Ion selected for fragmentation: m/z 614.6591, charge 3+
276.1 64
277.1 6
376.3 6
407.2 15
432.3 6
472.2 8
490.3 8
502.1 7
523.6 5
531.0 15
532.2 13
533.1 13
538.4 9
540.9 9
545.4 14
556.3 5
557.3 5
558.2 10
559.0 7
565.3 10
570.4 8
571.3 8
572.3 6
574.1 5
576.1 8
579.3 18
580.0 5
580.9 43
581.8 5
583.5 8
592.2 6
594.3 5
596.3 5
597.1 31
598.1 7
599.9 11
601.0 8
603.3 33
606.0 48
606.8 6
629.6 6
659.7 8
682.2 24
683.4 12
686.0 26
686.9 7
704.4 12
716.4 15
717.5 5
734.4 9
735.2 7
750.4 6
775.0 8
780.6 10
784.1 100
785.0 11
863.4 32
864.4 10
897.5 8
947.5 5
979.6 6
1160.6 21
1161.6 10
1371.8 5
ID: (tmt)-VTGTQFPEAPLPVPC(cam)
Probability: 90%
PTMs: a TMT 6/10/11-plex tag on the N-terminus and carbamidomethylation on C15; Intensity explained: 48%; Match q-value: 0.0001; Protein match: Bifunctional epoxide hydrolase 2 (Ephx2, P80299); Position in protein: 216-230; Protein's organism: Rattus norvegicus; Observed mass: 1840.955 Da; Cleavage: one end was not made by the enzyme; Order not shown by the fragments: V1-Q5, P7-E8, P14-C15
Peak labels:
ion	m/z
y2	276.1
y4	472.2
b8^2	545.4
b4-H2O	570.4
b9^2	580.9
b10^2	629.6
y6	682.2
y6 13C	683.4
b11^2	686.0
b5	716.4
b5 13C	717.5
b12^2	734.4
b13-H2O^2	775.0
b13^2	784.1
b6	863.4
b6 13C	864.4
b9	1160.6
b9 13C	1161.6

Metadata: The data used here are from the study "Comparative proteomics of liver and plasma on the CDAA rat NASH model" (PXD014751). Sample: Rattus norvegicus. Sample conditions: strain: Han Wistar (RjHan:WI); time: 12 weeks on diet; diet: CDAA and CSAA animals mixed in one TMT plex. Protease used: trypsin. The instrument was Orbitrap Fusion Lumos, and the fragmentation method was CID. Fragment m/z values are accurate only to about 0.5.